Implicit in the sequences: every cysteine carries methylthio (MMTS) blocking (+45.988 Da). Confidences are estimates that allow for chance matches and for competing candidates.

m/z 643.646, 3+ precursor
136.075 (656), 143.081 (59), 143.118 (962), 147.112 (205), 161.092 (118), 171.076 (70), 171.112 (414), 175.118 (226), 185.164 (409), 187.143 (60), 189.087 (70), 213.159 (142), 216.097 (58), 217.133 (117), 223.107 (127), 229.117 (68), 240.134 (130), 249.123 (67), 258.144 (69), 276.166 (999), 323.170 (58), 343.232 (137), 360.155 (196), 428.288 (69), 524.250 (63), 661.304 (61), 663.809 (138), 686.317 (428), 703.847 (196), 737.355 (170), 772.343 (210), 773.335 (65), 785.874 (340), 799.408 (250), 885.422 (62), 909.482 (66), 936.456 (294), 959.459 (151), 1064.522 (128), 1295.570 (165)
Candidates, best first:
1. GISTPFDFQHISHADTR - 0.99
Molecular formula: C85H125N25O27 | Share of listed intensity explained: 65% | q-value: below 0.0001 | Source protein: GTPase-interacting component 2 (GIC2, Q06648) | Precursor neutral mass: 1927.916 Da | Stretches of unproven order: G1-I2, D7-F8, S12-D15
Peak assignments:
| m/z | ion |
|---|---|
| 175.118 | y1 |
| 276.166 | y2 |
| 686.317 | y6 |
| 799.408 | y7 |
| 936.456 | y8 |
| 1064.522 | y9 |
| 663.809 | y11++ |
| 737.355 | y12++ |
| 785.874 | y13++ |
| 171.112 | b2 |
| 258.144 | b3 |
| 223.107 | y4-NH3++ |
| 524.250 | y9-NH3++ |
| 240.134 | b3-H2O |
| 143.118 | a2 |
| 161.092 | int(ST-CO) |
| 171.076 | int(ST-H2O) |
| 189.087 | int(ST) |
| 360.155 | int(PFD) |
| 772.343 | int(PFDFQH) |

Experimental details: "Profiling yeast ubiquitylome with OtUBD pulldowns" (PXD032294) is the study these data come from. The sample derives from Saccharomyces cerevisiae. Recorded for this sample: material: whole cell lysate, affinity pulldown eluate; medium: YPD; time: mid-exponential phase. Digestion: trypsin. What were the spectra measured on? Q Exactive.